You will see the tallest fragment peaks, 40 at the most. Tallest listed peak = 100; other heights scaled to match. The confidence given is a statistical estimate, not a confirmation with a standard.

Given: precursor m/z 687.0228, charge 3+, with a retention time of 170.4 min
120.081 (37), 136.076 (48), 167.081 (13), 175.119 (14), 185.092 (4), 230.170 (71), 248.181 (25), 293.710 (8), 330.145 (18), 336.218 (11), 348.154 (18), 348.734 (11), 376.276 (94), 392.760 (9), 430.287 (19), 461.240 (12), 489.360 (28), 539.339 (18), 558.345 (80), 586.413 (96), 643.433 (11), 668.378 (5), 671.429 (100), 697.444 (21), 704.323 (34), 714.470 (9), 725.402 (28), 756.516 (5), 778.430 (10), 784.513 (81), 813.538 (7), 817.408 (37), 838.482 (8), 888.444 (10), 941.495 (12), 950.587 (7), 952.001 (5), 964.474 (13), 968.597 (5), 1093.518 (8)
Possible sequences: {"[TMT6plex]-QNCELFEQLGEYK[TMT6plex]": "firm"}
Modified residues: a TMT 6/10/11-plex tag on the N-terminus and a TMT 6/10/11-plex tag on K13 | Chemical formula: C86[13C]8H145N19[15N]2O28S | Precursor error: -1.6 ppm | Cleavages seen: 9 of 12 | Species: Homo sapiens | Precursor neutral mass: 2058.047 Da | Order not shown by the fragments: Q1-E4
What each peak is: 120.081 (imm F) | 136.076 (imm Y) | 230.170 (tag ion) | 376.276 (y1) | 539.339 (y2) | 668.378 (y3) | 704.323 (b4) | 725.402 (y4) | 817.408 (b5) | 838.482 (y5) | 964.474 (b6) | 1093.518 (b7)

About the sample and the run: Material from Homo sapiens was analysed. Sample details: material: lung tissue; clinical group: never-smoker lung adenocarcinoma without EGFR or ALK alteration; extract: tryptic peptides, high-pH reversed-phase fraction, global proteome; fraction: 5. The proteins had been digested by trypsin. The mass spectrometer used was Q Exactive, with HCD as the fragmentation method.